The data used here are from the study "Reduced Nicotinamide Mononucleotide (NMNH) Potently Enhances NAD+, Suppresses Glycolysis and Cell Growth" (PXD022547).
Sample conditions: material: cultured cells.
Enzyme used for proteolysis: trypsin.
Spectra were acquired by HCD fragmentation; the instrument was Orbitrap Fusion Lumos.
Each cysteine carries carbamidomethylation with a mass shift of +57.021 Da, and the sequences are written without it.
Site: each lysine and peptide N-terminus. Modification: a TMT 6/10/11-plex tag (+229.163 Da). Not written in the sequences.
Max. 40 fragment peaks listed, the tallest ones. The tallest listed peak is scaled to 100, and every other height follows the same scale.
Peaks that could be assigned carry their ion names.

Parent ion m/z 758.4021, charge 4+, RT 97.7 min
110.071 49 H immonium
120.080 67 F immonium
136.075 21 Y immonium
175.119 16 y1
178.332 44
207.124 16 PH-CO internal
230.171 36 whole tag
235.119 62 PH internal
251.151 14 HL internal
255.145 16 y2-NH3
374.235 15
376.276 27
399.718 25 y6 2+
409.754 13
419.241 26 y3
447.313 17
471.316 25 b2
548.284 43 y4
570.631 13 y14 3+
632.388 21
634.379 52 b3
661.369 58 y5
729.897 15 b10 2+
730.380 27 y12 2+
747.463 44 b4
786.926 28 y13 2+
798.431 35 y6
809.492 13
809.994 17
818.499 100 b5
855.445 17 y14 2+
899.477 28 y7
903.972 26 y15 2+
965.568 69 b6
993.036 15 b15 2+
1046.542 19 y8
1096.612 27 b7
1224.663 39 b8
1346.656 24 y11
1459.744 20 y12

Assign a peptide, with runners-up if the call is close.
* LQYLAFMQPHLLGNEFTHLEFPR (prob. 0.99)

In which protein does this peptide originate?
Protein phosphatase 1H (PPM1H, Q9ULR3), residues 315 to 337.

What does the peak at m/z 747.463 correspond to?
The ion b4 accounts for m/z 747.463: the first 4 residues (LQYL), charge 1+.

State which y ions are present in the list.
y1, y3, y4, y5, y6, y7, y8, y11, y12, y13, y14 and y15.

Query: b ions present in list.
b2, b3, b4, b5, b6, b7, b8, b10 and b15.